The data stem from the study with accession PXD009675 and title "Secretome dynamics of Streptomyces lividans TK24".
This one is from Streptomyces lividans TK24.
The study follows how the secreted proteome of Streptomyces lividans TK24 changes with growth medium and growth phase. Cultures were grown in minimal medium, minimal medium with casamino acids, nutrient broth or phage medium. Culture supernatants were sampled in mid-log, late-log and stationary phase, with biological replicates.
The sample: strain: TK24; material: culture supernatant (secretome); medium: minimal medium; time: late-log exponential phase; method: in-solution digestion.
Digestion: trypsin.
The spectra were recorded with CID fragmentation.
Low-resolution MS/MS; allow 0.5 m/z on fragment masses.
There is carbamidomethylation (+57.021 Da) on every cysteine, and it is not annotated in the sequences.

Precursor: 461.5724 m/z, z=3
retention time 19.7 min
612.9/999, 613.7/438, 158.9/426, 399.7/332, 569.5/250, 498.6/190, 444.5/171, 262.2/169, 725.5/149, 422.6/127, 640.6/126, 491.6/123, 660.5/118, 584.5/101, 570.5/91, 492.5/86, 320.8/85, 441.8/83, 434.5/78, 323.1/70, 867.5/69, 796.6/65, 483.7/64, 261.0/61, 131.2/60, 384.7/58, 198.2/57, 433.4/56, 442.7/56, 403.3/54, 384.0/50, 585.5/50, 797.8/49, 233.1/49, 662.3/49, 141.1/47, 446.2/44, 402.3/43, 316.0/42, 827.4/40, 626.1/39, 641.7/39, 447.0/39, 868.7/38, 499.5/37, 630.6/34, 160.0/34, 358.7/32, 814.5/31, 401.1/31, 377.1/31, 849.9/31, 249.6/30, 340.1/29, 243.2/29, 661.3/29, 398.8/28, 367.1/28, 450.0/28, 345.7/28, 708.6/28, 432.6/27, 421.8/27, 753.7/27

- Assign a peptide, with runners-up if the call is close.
  GTGGEVELAAVHSR
Probability: 0.99

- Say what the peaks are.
  262.2 y2+
320.8 y6++
399.7 y3+
402.3 b5+
441.8 y8++
491.6 y9++
498.6 y4+
499.5 y4+ M+1
569.5 y5+
570.5 y5+ M+1
584.5 y11++
612.9 y12++
640.6 y6+
641.7 y6+ M+1
725.5 b8-H2O+
753.7 y7+
814.5 b9+

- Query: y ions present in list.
  y2, y3, y4, y5, y6, y7, y8, y9, y11 and y12.

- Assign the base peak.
  The identity of the m/z 612.9 peak is y12++: the last 12 residues (GGEVELAAVHSR), charge 2+.